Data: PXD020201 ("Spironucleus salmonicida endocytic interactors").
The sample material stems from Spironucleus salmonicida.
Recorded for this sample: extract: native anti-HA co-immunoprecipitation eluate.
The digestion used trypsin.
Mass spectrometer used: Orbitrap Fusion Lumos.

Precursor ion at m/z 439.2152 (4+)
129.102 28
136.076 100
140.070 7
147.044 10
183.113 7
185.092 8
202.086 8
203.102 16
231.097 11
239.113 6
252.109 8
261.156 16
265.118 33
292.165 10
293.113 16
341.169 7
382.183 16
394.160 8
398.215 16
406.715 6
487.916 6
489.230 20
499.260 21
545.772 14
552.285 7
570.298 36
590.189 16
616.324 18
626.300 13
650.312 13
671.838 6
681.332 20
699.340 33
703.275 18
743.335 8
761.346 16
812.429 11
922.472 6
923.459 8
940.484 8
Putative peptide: YETEYKQIEATHNK
Est. probability: 0.99
PTMs: none
Chemical formula: C77H116N20O27
Calculated monoisotopic mass: 1752.8319 Da
Error: -0.1 ppm
Intensity explained: 73%
Backbone bonds with an ion: 10 of 13
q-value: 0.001
Species: Spironucleus salmonicida
Order not fixed by the main ion series: Y1-E2, Y5-K6, N13-K14
Assigned peaks:
m/z 129.102: y_1-H2O
m/z 136.076: immonium Y
m/z 203.102: internal ET-CO
m/z 231.097: internal ET
m/z 239.113: internal TH
m/z 252.109: internal HN
m/z 261.156: y_2
m/z 265.118: a_2
m/z 292.165: internal YK
m/z 293.113: b_2
m/z 341.169: y_6-H2O++
m/z 394.160: b_3
m/z 398.215: y_3
m/z 406.715: y_7++
m/z 487.916: y_12+++
m/z 499.260: y_4
m/z 552.285: y_5-H2O
m/z 570.298: y_5
m/z 616.324: y_10++
m/z 671.838: y_11-H2O++
m/z 681.332: y_6-H2O
m/z 699.340: y_6
m/z 812.429: y_7
m/z 922.472: y_8-H2O
m/z 923.459: y_8-NH3
m/z 940.484: y_8